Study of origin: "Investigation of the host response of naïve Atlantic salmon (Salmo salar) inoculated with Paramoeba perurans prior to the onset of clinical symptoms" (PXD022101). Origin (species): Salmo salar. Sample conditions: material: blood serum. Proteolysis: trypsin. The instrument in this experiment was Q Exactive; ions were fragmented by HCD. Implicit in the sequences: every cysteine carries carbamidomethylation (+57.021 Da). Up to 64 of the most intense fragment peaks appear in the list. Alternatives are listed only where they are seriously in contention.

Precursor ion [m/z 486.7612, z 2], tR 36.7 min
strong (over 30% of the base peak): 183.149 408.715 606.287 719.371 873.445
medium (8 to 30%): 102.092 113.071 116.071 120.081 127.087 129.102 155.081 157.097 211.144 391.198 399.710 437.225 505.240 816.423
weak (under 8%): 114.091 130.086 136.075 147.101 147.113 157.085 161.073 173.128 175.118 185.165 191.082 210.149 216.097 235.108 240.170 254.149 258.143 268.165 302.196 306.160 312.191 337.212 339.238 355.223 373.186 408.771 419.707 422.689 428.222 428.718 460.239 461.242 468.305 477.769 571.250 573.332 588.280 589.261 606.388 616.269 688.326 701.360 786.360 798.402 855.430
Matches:
* VGPLTND[Dehydrated]FK, 90%
Formula: C45H69N11O13 | Calculated mass: 971.5076 Da | Precursor mass error: +0.2 ppm | Intensity explained: 81% | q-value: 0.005 | Protein match: Apolipoprotein A-I (APOA1, B5XBH3) | Residues: 227-235 | Neutral mass: 971.508 Da | Order not fixed by the main ion series: D7-F8
Fragment ions:
| m/z | ion |
|---|---|
| 147.11 | y1 |
| 391.20 | y3 |
| 505.24 | y4 |
| 606.29 | y5 |
| 719.37 | y6 |
| 816.42 | y7 |
| 408.72 | y7^2 |
| 873.45 | y8 |
| 437.23 | y8^2 |
| 157.10 | b2 |
| 254.15 | b3 |
| 130.09 | y1-NH3 |
| 373.19 | y3-H2O |
| 588.28 | y5-H2O |
| 589.26 | y5-NH3 |
| 701.36 | y6-H2O |
| 399.71 | y7-H2O^2 |
| 855.43 | y8-H2O |
| 428.22 | y8-H2O^2 |
| 129.10 | a2 |
| 127.09 | internal GP-CO |
| 155.08 | internal GP |
| 183.15 | internal PL-CO |
| 211.14 | internal PL |
| 216.10 | internal TN |
| 268.17 | internal GPL |
| 312.19 | internal PLT |
| 120.08 | immonium F |